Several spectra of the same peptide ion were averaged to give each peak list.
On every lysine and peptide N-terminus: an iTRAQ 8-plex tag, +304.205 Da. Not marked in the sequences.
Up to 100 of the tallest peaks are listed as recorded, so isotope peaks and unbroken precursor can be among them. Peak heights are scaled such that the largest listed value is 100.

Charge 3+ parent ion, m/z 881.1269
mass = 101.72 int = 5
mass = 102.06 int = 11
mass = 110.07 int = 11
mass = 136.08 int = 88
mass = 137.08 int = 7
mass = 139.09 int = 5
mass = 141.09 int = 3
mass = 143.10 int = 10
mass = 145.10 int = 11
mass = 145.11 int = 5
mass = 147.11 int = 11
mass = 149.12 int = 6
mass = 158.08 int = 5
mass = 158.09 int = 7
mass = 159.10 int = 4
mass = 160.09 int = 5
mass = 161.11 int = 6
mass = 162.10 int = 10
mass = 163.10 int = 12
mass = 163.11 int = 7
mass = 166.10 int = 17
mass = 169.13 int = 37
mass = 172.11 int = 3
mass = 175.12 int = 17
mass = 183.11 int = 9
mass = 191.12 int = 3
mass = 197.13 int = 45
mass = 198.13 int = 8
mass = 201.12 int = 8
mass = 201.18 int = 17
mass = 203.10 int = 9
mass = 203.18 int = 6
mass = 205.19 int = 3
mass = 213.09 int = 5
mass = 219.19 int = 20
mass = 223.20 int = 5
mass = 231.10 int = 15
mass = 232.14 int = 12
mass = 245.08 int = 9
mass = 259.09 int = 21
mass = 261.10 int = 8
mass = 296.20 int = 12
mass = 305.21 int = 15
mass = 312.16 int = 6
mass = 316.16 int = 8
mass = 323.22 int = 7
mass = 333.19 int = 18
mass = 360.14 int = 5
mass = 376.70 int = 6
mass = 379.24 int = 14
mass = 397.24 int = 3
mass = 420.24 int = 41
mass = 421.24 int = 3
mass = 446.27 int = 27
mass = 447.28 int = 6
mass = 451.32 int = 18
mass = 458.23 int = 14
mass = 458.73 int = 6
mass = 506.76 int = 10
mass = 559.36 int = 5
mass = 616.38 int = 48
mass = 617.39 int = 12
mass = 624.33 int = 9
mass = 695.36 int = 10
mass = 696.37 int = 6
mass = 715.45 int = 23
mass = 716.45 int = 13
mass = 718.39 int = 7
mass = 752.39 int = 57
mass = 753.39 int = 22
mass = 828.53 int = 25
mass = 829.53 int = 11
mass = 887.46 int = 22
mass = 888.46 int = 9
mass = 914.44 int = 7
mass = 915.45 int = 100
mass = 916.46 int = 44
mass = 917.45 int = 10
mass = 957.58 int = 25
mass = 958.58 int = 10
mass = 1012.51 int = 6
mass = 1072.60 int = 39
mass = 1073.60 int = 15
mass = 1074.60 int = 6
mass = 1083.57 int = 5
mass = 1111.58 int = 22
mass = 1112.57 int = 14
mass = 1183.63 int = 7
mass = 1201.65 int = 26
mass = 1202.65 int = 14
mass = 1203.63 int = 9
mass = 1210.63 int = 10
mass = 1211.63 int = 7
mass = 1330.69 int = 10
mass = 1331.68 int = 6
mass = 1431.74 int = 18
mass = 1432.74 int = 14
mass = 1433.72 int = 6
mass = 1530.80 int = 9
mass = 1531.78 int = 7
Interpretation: N[+0.9840]GFAGYPVVTEEN[+0.9840]ELVGIITGR (very strong, 99%)
Modified residues: deamidation on N1 and deamidation on N13
Chemical formula: C111[13C]7H185N28[15N]O39
Calculated monoisotopic mass: 2640.3590 Da
Share of listed intensity explained: 79%
Backbone bonds with an ion: 20 of 21
From protein: Inosine-5'-monophosphate dehydrogenase (guaB, P0ADG7)
Taxon: Escherichia coli
Peak annotations: 915.45 [b6], 136.08 [imm Y], 752.39 [b5], 616.38 [y6], 197.13 [internal PV], 916.46 [b6 13C], 420.24 [b1], 1072.60 [y10], 169.13 [internal PV-CO], 446.27 [y4], 1201.65 [y11], 828.53 [y8], 957.58 [y9], 715.45 [y7], 887.46 [a6], 1111.58 [b8], 753.39 [b5 13C], 259.09 [internal EE], 333.19 [y3], 1431.74 [y13], 175.12 [y1], 305.21 [cleaved tag], 1073.60 [y10 13C], 231.10 [internal TE], 1112.57 [b8 13C], 1432.74 [y13 13C], 1202.65 [y11 13C], 716.45 [y7 13C], 296.20 [internal PVV], 232.14 [y2], 617.39 [y6 13C], 829.53 [y8 13C], 102.06 [imm E], 958.58 [y9 13C], 917.45 [b6 13C2], 1330.69 [y12], 695.36 [b4], 1210.63 [b9], 888.46 [a6 13C], 1530.80 [y14], 245.08 [internal EN[+0.9840]], 203.10 [internal TE-CO], 183.11 [internal VT-H2O], 624.33 [b3], 201.12 [internal VT], 316.16 [y3-NH3], 198.13 [internal PV 13C], 1211.63 [b9 13C], 137.08 [imm Y 13C], 1183.63 [y11-H2O], 158.09 [y1-NH3], 1531.78 [y14 13C], 1433.72 [y13 13C2], 1331.68 [y12 13C], 1074.60 [y10 13C2], 447.28 [y4 13C], 696.37 [b4 13C], 1012.51 [b7], 360.14 [internal TEE], 213.09 [internal TE-H2O], 559.36 [y5], 397.24 [internal PVVT], 421.24 [b1 13C]

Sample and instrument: Sampled organism(s): Escherichia coli. Precursors were fragmented using HCD.